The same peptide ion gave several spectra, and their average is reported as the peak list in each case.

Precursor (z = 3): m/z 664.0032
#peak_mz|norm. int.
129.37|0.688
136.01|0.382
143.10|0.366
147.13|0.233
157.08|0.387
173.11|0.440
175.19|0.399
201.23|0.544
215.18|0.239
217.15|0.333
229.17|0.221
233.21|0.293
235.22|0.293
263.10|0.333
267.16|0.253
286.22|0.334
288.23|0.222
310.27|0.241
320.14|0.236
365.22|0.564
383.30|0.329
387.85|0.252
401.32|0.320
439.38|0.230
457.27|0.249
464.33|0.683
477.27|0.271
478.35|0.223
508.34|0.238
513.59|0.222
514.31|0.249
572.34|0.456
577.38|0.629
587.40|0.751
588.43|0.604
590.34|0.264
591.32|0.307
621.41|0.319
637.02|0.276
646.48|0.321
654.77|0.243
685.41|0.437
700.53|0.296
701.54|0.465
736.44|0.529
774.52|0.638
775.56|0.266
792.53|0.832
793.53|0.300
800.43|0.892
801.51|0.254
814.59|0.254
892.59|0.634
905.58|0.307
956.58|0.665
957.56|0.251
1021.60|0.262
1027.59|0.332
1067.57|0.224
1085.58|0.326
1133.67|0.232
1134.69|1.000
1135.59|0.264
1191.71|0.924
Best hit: NLHVLSQIEGVDLDM(ox)YK (99%)
Theoretical neutral mass: 1988.9877 Da
Assigned peaks:
136.01,imm(Y)
147.13,y(1)
229.17,y(3)++
310.27,y(2)
365.22,b(3)
439.38,y(3)-H2O
457.27,y(3)
464.33,b(4)
572.34,y(4)
577.38,b(5)
646.48,b(6)-H2O
685.41,y(5)
774.52,b(7)-H2O
775.56,b(7)-H2O isotope
792.53,b(7)
793.53,b(7) isotope
800.43,y(6)
801.51,y(6) isotope
905.58,b(8)
956.58,y(8)
957.56,y(8) isotope
1067.57,y(9)-H2O
1085.58,y(9)

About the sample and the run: Source species: Zea mays. Note that fragmentation was by HCD. MS2 resolution: low (0.5 m/z tolerance).